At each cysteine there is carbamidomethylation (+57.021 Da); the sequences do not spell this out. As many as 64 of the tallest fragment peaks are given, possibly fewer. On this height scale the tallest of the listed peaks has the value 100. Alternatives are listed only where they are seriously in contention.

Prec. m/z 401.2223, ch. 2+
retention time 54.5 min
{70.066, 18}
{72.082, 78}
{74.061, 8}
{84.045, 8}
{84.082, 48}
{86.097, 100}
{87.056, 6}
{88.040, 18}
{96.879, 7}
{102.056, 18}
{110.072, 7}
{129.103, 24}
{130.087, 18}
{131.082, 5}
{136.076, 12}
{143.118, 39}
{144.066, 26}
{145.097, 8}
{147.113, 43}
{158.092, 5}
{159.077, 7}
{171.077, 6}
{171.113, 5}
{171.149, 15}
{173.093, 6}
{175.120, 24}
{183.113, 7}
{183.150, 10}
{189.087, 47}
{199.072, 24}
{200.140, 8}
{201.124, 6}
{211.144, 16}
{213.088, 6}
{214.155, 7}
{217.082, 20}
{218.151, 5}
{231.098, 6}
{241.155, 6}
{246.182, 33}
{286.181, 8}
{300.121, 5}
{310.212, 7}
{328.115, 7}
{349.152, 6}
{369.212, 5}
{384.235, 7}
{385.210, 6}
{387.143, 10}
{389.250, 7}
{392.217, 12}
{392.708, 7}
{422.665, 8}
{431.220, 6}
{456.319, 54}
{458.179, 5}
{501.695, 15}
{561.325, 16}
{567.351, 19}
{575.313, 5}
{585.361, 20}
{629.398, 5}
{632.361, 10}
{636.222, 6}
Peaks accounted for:
mz,ion
147.113,y1 +K
246.182,y2 +V
456.319,y4 +PI
585.361,y5 +E
217.082,b2 +DT
129.103,y1-H2O
130.087,y1-NH3
567.351,y5-H2O
199.072,b2-H2O
328.115,b3-H2O
88.040,a1
189.087,a2
392.217,prec-H2O^2
392.708,prec-NH3^2
183.150,int PI-CO
211.144,int PI
213.088,int TE-H2O
231.098,int TE
310.212,int PIV
70.066,immonium P
72.082,immonium V
74.061,immonium T
84.045,immonium E-H2O
84.082,immonium K-NH3
86.097,immonium L/I
102.056,immonium E
Peptide candidates:
1) DTEPIVK (confidence 0.90)
Modified residues: none
Elemental formula: C35H60N8O13
Monoisotopic mass: 800.4280 Da
Share of listed intensity explained: 66%
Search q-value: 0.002
Source protein: Importin subunit beta-4 (KAP123, P40069)
Protein positions: 408-414
Species: Saccharomyces cerevisiae
Stretches of unproven order: D1-T2, P4-I5

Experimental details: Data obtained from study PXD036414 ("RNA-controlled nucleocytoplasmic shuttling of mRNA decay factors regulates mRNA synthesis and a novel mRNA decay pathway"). Sample from Saccharomyces cerevisiae. Sample details: treatment: anti-FLAG pull-down (bait Xrn1-FLAG); extract: SDS-PAGE in-gel tryptic digest. Proteins were subjected to digestion with trypsin. Which instrument and fragmentation? Q Exactive and HCD.